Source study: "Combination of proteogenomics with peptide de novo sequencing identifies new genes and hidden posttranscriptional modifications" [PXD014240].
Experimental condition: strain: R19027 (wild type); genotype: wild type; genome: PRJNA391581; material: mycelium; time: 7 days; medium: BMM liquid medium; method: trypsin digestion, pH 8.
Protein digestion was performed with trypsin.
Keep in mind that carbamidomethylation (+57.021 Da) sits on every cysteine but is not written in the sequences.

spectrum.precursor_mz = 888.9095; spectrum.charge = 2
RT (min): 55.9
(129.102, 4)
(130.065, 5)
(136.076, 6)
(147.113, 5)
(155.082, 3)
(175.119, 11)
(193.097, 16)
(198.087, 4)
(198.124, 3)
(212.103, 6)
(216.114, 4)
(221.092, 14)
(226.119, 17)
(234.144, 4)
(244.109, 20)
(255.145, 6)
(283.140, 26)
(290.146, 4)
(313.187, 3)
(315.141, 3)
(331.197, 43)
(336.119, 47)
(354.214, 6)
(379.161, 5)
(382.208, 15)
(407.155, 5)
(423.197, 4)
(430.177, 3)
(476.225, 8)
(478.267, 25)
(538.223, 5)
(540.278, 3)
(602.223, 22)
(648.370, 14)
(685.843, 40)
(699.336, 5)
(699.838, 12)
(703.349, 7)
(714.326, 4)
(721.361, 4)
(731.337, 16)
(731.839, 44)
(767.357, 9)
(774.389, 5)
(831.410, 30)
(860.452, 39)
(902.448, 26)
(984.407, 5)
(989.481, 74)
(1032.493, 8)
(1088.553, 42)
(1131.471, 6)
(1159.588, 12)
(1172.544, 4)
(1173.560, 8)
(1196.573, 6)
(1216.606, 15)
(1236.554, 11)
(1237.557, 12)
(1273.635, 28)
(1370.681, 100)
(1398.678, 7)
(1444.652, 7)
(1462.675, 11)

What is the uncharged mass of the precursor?
Subtract 1.00728 from the m/z and multiply the result by 2: 1775.804 Da.

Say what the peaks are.
m/z 136.08: imm(Y)
m/z 155.08: int PG
m/z 175.12: y1
m/z 193.10: a2
m/z 212.10: int PGG
m/z 221.09: b2
m/z 226.12: int APG
m/z 283.14: int APGG
m/z 290.15: y2
m/z 336.12: b3
m/z 379.16: a4
m/z 382.21: int PGGAV
m/z 407.16: b4
m/z 476.23: y3
m/z 685.84: y14²⁺
m/z 703.35: y5
m/z 721.36: y15²⁺
m/z 774.39: y6
m/z 831.41: y7
m/z 902.45: y8
m/z 989.48: y9
m/z 1088.55: y10
m/z 1159.59: y11
m/z 1216.61: y12
m/z 1273.64: y13
m/z 1370.68: y14

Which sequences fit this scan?
GYDAPGGAVSAGANLWDR - highly likely, 90%

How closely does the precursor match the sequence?
Calculated m/z 888.9186 implies an error of -10.3 ppm.

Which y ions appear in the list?
y1, y2, y3, y5, y6, y7, y8, y9, y10, y11, y12, y13, y14 and y15.